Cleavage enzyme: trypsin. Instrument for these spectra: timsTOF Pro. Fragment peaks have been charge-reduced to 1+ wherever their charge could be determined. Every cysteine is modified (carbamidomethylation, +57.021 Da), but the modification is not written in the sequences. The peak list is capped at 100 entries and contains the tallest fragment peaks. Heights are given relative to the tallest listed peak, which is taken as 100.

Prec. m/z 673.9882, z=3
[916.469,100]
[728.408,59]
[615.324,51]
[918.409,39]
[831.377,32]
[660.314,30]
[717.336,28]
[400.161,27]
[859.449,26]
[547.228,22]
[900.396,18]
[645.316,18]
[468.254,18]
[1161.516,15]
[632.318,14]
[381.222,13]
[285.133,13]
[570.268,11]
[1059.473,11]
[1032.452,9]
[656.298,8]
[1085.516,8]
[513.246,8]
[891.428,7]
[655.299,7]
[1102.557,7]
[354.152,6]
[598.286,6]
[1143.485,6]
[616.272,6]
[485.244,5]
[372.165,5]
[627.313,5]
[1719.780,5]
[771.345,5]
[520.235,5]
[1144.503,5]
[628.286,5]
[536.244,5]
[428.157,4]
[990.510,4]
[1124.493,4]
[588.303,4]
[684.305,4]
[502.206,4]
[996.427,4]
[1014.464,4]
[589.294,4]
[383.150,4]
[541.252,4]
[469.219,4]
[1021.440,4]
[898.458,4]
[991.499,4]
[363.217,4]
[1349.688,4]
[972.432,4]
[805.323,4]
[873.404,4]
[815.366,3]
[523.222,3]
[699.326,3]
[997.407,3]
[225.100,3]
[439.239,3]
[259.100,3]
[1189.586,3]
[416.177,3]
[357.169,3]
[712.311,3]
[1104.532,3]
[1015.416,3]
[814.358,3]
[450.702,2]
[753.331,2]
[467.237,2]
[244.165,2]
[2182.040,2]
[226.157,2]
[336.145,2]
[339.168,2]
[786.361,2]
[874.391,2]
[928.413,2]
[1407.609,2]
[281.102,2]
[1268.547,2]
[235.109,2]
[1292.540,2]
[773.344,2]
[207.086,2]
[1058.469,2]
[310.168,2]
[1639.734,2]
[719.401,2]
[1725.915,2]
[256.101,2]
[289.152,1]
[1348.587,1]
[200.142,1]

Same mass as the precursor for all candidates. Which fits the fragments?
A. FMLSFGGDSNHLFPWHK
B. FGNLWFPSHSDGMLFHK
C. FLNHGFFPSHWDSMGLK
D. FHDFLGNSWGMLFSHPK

Option D.

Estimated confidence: confident, 99%
Interpreted peaks: y2 = 244.165, y3 = 381.222, y4 = 468.254, y5 = 615.324, y6 = 728.408, y7 = 859.449, y8 = 916.469, y9 = 1102.557, y10 = 1189.586, b2 = 285.133, b3 = 400.161, b4 = 547.228, b5 = 660.314, b6 = 717.336, b7 = 831.377, b8 = 918.409, b10 = 1161.516, b11 = 1292.540, b14 = 1639.734, y2-H2O = 226.157, y8-H2O = 898.458, y9-NH3 = 1085.516, b6-H2O = 699.326, b7-NH3 = 814.358, b8-H2O = 900.396, b8-H2O^2+ = 450.702, b16-H2O^2+ = 928.413, a3 = 372.165, a5 = 632.318, internal SH-H2O = 207.086, internal SH = 225.100, internal FS = 235.109, internal FSHP = 469.219, internal HDFL = 513.246